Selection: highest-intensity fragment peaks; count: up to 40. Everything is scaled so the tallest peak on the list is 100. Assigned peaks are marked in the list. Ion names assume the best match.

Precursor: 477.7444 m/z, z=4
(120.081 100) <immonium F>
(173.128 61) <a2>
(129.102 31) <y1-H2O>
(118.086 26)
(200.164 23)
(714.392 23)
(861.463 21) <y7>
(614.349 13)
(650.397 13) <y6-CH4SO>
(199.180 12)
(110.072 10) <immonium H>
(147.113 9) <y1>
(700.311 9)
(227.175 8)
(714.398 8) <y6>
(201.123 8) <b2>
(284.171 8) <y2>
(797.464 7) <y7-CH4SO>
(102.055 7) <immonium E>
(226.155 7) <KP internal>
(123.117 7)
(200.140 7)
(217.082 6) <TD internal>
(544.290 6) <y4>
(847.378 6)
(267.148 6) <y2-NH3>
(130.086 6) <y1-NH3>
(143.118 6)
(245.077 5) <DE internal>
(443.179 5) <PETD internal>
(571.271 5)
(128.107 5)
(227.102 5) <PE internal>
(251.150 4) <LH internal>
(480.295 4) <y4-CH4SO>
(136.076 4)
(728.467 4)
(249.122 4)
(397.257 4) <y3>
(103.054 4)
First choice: SIKPETDEFFGLM(ox)LHK
Match probability: 0.90
Modifications: oxidation on M13 | Explained intensity: 68% | Backbone bonds with an ion: 7 of 15 | Protein match: Lysosome membrane protein 2 isoform X1 (scarb2b, A0A2R8Q7M1) | Location: 195-210 | Species: Danio rerio | Neutral mass: 1906.948 Da

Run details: The biological source of the sample is Danio rerio. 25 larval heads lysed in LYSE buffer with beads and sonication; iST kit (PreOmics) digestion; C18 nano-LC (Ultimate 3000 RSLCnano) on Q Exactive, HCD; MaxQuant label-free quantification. Sample details: material: larval heads. Proteolysis: trypsin. Data were collected on Q Exactive. These are deconvoluted peaks, so an ion of higher charge, the precursor included, can appear at its 1+ m/z.